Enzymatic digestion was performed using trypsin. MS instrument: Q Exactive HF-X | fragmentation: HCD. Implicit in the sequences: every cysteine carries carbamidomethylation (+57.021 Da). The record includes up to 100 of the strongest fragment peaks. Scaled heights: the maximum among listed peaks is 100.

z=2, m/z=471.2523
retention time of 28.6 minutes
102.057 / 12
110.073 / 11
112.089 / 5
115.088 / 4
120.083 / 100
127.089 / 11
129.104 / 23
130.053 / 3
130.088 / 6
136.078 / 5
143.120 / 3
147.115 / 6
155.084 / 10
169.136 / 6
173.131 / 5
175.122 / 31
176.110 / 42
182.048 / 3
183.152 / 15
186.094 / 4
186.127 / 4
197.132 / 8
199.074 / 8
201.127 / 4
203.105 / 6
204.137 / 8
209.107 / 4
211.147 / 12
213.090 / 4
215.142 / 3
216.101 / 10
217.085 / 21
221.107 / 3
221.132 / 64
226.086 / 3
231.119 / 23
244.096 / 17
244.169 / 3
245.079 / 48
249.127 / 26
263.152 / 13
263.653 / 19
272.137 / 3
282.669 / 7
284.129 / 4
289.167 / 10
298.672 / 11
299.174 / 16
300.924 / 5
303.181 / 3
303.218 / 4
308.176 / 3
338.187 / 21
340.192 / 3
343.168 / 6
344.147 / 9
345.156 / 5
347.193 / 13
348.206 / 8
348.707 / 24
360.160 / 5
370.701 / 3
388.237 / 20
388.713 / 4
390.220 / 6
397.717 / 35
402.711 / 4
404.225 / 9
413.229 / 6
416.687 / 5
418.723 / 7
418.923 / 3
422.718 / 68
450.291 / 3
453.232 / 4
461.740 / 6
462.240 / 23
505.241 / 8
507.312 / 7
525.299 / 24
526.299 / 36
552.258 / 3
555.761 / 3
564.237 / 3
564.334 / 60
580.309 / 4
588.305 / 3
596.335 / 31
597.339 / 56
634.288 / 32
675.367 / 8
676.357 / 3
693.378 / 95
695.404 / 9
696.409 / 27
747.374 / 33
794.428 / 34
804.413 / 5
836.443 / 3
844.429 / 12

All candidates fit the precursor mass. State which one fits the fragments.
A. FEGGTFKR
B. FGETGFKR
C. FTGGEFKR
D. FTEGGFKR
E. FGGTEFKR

D fits best.

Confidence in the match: high, 99%
Peak annotations: 102.057: immonium E; 112.089: immonium R-NH3; 120.083: immonium F; 175.122: y1; 221.132: a2; 226.086: int. EGG-H2O; 231.119: b2-H2O; 244.096: int. EGG; 249.127: b2; 282.669: y5^2; 303.218: y2; 338.187: y6-H2O^2; 347.193: y6^2; 360.160: b3-H2O; 388.713: y7-H2O^2; 390.220: int. GGFK; 397.717: y7^2; 450.291: y3; 507.312: y4; 564.334: y5; 675.367: y6-H2O; 676.357: y6-NH3; 693.378: y6; 794.428: y7